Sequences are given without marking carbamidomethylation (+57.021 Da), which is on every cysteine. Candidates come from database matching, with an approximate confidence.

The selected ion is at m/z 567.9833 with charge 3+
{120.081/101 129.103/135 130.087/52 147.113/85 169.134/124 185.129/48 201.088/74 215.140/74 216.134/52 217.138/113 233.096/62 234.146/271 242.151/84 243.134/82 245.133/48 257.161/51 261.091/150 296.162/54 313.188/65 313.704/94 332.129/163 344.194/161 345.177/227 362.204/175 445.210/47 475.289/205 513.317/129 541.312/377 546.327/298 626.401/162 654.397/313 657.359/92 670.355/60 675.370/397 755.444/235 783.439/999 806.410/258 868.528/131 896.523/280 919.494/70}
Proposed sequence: VRDGLLELMEALQSK (confident)
Modifications: none
Molecular formula: C73H128N20O24S
Mass error: +8.8 ppm
Intensity explained: 93%
Bonds covered: 10 of 14
Residues the ladder does not order: V1-L5
Fragment matches: y1+ 147.113, y2+ 234.146, y3+ 362.204, y4+ 475.289, y5+ 546.327, y6+ 675.370, y7+ 806.410, y8+ 919.494, b5+ 541.312, b6+ 654.397, b7+ 783.439, b8+ 896.523, y1-H2O+ 129.103, y1-NH3+ 130.087, y2-H2O+ 216.134, y3-H2O+ 344.194, y3-NH3+ 345.177, y6-H2O+ 657.359, a5+ 513.317, a6+ 626.401, a7+ 755.444, a8+ 868.528, internal AL 185.129, internal EA 201.088, internal LE-CO 215.140, internal LM-CO 217.138, internal ME-CO 233.096, internal LQ 242.151, internal LE 243.134, internal LM 245.133, internal ME 261.091, internal ALQ 313.188, internal MEA 332.129, internal LMEA 445.210

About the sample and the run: The study covers Candidatus Kuenenia stuttgartensis and Candidatus Brocadia sapporoensis. Digested with trypsin. Acquired on Q Exactive with HCD.